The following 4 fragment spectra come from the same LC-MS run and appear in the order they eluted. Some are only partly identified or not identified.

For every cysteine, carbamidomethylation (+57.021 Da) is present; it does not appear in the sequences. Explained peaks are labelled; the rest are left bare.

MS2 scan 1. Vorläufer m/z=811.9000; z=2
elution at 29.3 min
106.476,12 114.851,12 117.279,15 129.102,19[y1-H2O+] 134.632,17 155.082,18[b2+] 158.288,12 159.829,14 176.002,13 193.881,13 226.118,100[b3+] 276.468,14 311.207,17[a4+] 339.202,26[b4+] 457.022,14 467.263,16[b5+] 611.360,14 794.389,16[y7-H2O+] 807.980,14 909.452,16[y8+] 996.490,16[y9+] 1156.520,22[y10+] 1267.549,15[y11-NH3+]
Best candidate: (+26.02)-AGALQCSPSDAYTKK [possible]

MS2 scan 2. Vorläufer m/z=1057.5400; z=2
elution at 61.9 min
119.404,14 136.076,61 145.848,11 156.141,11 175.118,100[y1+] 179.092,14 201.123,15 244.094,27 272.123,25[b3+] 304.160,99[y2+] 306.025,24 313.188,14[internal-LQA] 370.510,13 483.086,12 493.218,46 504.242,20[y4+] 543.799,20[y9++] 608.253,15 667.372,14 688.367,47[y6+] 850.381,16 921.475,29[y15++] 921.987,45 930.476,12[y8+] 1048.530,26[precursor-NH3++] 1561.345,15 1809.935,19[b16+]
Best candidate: AAELQAQWERLEALAEER as its M+1 isotope [probable]
Elemental formula: C91H145N27O31
Monoisotopic mass: 2112.0600 Da
Share of listed intensity explained: 54%
Backbone bonds with an ion: 7 of 17
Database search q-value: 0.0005

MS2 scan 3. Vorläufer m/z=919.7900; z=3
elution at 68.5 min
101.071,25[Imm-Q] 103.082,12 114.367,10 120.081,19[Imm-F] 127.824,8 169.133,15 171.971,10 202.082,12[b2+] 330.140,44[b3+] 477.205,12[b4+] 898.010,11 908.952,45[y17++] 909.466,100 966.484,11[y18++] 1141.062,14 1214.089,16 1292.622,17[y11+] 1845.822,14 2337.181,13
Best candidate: SNQFFSLDPVTGAVTTAEELDRETK as its M+2 isotope [probable]
Elemental formula: C119H187N31O44
Monoisotopic mass: 2754.3348 Da
Share of listed intensity explained: 45%
Backbone bonds with an ion: 6 of 24
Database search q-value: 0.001

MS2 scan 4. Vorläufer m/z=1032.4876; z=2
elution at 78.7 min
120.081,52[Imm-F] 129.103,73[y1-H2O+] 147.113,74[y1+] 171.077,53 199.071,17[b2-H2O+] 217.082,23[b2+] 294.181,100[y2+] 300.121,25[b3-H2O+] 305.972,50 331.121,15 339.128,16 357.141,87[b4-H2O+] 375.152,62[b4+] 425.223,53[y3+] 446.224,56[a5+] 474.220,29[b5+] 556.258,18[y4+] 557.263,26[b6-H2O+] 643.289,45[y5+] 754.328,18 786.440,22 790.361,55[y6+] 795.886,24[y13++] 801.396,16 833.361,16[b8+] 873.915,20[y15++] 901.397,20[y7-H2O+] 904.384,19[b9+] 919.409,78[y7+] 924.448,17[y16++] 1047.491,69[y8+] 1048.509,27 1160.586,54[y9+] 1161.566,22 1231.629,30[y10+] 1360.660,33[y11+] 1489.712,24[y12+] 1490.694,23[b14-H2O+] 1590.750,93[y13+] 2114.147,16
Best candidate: N(+0.98)TTGVTEEALKEFSMMFK [confident]
Elemental formula: C90H142N20O31S2
Monoisotopic mass: 2062.9591 Da
Share of listed intensity explained: 84%
Backbone bonds with an ion: 16 of 17
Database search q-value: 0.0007

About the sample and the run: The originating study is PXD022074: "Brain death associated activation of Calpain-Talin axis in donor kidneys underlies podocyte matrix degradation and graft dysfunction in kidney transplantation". Taxon: Homo sapiens. Conditions of this sample: run type: fraction series; material: kidney cortex biopsy, pooled; fraction: gel slice 04. The protease here was trypsin. Mass spectrometer used: Q Exactive HF.